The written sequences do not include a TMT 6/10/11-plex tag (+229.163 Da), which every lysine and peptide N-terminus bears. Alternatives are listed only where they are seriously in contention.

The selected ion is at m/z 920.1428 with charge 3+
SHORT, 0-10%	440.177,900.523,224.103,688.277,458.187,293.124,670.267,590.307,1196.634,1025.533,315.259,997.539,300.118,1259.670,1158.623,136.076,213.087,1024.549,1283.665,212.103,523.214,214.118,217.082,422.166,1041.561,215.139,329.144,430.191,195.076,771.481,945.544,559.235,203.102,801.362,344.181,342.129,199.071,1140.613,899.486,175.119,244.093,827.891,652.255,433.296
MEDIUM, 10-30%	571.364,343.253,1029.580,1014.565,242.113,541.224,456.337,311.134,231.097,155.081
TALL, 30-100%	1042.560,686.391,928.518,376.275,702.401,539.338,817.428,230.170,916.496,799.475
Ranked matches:
#1 LLDDLENPGSSETEIVDYYK (confidence 0.99)
Modified residues: only the fixed ones; Elemental formula: C117[13C]8H194N24[15N]2O43; Monoisotopic mass: 2757.4002 Da; Matched intensity: 88%; Bonds covered: 17 of 19; From protein: HMG-coA reductase degradation 3, isoform A (Hrd3, Q9V415); Residues: 306-325; Residues whose order the peaks leave open: P8-G9, S11-E12
Fragment assignments: Y immonium (136.08); int(PG) (155.08); int(SE-18) (199.07); int(ET-28) (203.10); int(NP) (212.10); int(ET-18) (213.09); int(SE) (217.08); int(PGS-18) (224.10); intact tag (230.17); int(ET) (231.10); int(PGS) (242.11); int(EN) (244.09); a1 (315.26); int(PGSS) (329.14); b1 (343.25); int(TEI) (344.18); y1 (376.28); b2 (456.34); int(PGSSE) (458.19); y2 (539.34); int(VDYY) (541.22); int(PGSSET) (559.24); b3 (571.36); b4 (686.39); y3 (702.40); a5 (771.48); b5 (799.48); y4 (817.43); a6 (900.52); y5 (916.50); b6 (928.52); a7 (1014.57); b7-18 (1024.55); b7-17 (1025.53); y6 (1029.58); b7 (1042.56); y7-18 (1140.61); y7 (1158.62); b9 (1196.63); y8 (1259.67); b10 (1283.67)

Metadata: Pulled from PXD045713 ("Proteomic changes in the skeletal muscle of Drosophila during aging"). Taxonomy: Drosophila melanogaster. Sample details: run type: fraction series; strain: w1118; material: thorax (skeletal muscle), male; mixed conditions: age 1 week and 8 weeks; fraction: 7. The digesting enzyme was trypsin. For these measurements the instrument was Orbitrap Fusion and fragmentation was done by HCD.